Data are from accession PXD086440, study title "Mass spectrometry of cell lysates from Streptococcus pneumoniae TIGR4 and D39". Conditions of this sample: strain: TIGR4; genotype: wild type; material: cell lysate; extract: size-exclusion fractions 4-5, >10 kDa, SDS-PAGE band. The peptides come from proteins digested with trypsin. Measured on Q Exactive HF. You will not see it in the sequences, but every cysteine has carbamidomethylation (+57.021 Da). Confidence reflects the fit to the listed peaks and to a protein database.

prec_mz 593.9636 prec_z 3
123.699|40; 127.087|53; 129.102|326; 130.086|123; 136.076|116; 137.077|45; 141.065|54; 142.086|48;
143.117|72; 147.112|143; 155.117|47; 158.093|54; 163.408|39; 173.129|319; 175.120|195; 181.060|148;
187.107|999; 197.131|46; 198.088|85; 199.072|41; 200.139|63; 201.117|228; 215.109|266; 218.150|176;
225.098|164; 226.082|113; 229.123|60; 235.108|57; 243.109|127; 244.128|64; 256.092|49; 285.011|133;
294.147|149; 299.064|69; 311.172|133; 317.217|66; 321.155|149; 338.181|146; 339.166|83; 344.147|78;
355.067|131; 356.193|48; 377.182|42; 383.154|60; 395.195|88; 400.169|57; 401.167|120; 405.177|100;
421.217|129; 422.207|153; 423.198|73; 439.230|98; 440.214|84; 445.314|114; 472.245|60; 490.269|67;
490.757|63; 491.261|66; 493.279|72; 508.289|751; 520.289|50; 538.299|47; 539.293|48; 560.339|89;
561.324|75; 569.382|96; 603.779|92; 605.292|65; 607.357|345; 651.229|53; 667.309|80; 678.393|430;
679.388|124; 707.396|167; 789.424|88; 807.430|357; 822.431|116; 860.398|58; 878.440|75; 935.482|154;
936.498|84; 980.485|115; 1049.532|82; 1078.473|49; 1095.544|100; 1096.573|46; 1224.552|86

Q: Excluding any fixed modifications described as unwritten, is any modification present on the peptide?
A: No.

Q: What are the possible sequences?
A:
#1 QNLTVEDGTDFDKVAK (0.99)

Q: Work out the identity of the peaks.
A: 147.112 y1 | 218.150 y2 | 317.217 y3 | 445.314 y4 | 560.339 y5 | 707.396 y6 | 822.431 y7 | 490.757 y9++ | 1095.544 y10 | 1224.552 y11 | 243.109 b2 | 356.193 b3 | 129.102 y1-H2O | 130.086 y1-NH3 | 200.139 y2-H2O | 603.779 y11-H2O++ | 225.098 b2-H2O | 226.082 b2-NH3 | 338.181 b3-H2O | 339.166 b3-NH3 | 439.230 b4-H2O | 440.214 b4-NH3 | 538.299 b5-H2O | 539.293 b5-NH3 | 490.269 internal FDKV | 491.261 y9++ iso1
Another precursor seems to contribute: DVEGVNNNGAEAVGLYR (3+), giving 175.120 y1 | 344.147 b3 | 401.167 b4 | 508.289 y4 | 607.357 y5 | 678.393 y6 | 807.430 y7 | 1049.532 y10